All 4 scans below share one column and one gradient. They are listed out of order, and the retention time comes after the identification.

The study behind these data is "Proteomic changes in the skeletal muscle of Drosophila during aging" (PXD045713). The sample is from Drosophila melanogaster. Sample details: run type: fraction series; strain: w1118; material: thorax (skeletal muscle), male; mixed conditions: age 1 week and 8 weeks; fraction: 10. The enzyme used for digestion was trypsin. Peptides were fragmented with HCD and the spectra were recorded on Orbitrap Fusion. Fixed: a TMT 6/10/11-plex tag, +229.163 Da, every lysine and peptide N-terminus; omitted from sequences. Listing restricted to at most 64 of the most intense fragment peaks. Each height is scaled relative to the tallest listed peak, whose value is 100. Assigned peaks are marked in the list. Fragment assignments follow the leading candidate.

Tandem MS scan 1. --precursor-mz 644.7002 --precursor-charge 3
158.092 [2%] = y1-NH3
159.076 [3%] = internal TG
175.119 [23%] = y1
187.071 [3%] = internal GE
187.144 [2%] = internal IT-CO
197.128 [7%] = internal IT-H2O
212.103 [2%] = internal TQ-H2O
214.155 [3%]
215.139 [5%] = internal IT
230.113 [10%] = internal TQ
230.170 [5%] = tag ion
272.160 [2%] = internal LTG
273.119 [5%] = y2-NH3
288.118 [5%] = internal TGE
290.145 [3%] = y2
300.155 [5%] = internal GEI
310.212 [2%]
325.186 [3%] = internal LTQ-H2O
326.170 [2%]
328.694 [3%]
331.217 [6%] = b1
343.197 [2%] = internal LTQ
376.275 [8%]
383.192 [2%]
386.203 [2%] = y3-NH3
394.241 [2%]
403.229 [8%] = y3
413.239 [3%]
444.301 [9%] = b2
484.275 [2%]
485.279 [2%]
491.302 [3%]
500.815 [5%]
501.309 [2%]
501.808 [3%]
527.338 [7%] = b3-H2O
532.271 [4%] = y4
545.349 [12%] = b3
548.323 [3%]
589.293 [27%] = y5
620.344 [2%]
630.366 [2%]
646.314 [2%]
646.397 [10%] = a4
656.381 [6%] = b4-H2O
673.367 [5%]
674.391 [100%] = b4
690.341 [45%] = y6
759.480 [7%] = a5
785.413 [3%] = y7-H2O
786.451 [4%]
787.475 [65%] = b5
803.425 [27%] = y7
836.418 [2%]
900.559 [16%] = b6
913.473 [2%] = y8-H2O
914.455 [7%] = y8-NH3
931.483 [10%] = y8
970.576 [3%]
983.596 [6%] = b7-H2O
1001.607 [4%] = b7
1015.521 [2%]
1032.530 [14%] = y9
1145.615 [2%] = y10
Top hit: TITEILTQLTGEIDR 0.99
Retention time: 143.5 min

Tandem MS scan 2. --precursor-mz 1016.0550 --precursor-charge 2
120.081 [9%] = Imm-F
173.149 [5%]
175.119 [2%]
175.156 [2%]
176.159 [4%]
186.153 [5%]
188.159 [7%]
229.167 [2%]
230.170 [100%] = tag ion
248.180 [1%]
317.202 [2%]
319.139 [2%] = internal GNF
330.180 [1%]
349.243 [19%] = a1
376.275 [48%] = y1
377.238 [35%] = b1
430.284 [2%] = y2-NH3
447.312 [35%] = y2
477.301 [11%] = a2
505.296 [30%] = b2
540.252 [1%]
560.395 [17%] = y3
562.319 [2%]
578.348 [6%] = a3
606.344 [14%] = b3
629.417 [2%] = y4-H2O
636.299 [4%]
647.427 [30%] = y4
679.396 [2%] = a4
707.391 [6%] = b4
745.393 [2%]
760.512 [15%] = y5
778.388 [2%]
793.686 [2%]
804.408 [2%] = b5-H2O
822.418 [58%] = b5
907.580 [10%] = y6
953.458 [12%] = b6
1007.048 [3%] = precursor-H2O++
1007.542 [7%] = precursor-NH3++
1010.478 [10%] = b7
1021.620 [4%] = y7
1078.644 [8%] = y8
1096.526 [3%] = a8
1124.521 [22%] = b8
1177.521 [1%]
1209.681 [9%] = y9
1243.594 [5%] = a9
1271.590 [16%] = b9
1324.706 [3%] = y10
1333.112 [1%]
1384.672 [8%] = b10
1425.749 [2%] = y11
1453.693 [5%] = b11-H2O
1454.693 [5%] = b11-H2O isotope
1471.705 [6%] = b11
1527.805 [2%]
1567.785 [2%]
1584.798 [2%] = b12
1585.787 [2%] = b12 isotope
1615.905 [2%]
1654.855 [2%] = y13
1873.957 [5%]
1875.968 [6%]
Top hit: FQTTDMGNFLSLAK 0.99
Retention time: 120.1 min

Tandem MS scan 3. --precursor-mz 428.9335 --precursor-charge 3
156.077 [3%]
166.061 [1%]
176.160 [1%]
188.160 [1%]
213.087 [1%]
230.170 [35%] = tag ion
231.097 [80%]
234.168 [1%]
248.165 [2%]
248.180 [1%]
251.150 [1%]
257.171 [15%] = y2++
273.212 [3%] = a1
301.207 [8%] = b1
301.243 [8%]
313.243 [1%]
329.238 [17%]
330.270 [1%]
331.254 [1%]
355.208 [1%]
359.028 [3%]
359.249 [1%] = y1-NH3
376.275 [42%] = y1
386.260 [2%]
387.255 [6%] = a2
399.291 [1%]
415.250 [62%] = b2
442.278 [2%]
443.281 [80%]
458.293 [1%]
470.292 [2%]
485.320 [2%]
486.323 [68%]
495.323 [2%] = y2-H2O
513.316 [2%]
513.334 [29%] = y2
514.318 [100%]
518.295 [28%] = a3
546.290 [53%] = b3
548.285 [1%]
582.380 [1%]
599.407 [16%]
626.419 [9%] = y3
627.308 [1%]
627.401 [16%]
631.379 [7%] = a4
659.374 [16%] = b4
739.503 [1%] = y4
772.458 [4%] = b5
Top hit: ANMILHK 0.99
Retention time: 47.3 min

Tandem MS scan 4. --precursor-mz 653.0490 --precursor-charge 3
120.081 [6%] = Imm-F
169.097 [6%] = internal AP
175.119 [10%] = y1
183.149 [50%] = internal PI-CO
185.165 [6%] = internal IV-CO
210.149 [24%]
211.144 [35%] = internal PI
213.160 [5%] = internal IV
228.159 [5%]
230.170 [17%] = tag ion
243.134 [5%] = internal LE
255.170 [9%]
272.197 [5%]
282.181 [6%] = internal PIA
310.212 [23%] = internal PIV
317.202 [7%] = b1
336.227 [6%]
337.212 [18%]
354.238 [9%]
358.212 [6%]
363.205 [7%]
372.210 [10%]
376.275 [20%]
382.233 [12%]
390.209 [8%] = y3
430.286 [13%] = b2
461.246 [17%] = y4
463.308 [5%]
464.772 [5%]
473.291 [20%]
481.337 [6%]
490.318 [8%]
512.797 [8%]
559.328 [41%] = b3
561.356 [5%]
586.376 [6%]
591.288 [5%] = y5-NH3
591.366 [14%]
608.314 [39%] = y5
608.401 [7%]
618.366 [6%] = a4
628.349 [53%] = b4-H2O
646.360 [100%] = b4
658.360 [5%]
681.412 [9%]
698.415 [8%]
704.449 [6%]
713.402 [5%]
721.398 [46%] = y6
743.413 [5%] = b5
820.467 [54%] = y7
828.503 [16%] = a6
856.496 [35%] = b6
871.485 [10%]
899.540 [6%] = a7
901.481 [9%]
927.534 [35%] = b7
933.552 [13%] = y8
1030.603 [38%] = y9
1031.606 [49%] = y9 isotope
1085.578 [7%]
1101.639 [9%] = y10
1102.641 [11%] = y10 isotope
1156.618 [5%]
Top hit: SLESPIAPIVIFATNR 0.99
Retention time: 136.7 min